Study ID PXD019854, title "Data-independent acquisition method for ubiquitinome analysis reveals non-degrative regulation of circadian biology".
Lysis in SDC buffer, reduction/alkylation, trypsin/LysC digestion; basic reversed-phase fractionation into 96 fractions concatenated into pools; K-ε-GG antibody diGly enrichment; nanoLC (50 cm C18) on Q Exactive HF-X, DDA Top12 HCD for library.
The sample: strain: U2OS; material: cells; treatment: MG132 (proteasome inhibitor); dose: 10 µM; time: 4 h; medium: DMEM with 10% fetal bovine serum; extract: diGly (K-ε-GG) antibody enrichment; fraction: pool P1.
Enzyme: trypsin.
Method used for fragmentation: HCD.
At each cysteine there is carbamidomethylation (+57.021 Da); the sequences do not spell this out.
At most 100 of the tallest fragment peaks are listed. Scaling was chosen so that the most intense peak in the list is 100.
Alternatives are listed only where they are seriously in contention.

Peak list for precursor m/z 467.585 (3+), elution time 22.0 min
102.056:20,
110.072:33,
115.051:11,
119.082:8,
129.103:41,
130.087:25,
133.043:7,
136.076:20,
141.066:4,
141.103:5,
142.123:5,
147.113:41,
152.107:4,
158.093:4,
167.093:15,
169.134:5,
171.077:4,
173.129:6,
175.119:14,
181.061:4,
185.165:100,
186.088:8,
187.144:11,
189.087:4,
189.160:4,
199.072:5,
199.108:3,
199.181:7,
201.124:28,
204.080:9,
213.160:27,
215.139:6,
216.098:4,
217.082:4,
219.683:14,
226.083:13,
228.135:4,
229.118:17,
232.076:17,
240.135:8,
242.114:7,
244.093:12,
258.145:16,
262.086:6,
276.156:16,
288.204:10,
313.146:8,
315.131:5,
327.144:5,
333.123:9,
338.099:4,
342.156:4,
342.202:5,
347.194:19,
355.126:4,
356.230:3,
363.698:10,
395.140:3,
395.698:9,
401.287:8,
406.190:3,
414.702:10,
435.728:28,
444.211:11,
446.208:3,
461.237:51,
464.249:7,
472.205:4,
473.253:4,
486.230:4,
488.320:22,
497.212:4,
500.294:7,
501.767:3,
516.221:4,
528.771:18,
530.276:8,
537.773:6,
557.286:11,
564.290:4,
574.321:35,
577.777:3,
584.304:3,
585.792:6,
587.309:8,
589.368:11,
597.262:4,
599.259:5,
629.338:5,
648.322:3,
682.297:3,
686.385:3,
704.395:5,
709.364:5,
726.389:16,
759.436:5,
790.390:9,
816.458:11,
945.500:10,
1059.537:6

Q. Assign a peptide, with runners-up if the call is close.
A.
- IVENEK(+114.04)INAEK: 99%

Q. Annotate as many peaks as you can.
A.
| m/z | ion |
|---|---|
| 102.06 | immonium E |
| 129.10 | y1-H2O+ |
| 130.09 | y1-NH3+ |
| 147.11 | y1+ |
| 185.17 | a2+ |
| 213.16 | b2+ |
| 258.15 | y2-H2O+ |
| 276.16 | y2+ |
| 315.13 | internal-NAE |
| 342.20 | b3+ |
| 347.19 | y3+ |
| 444.21 | y4-NH3+ |
| 461.24 | y4+ |
| 464.25 | y7-H2O++ |
| 472.21 | internal-VENE |
| 473.25 | y7++ |
| 486.23 | internal-NEK(+114.04) |
| 530.28 | y8++ |
| 574.32 | y5+ |
| 585.79 | y9-H2O++ |
| 816.46 | y6+ |
| 945.50 | y7+ |
| 1059.54 | y8+ |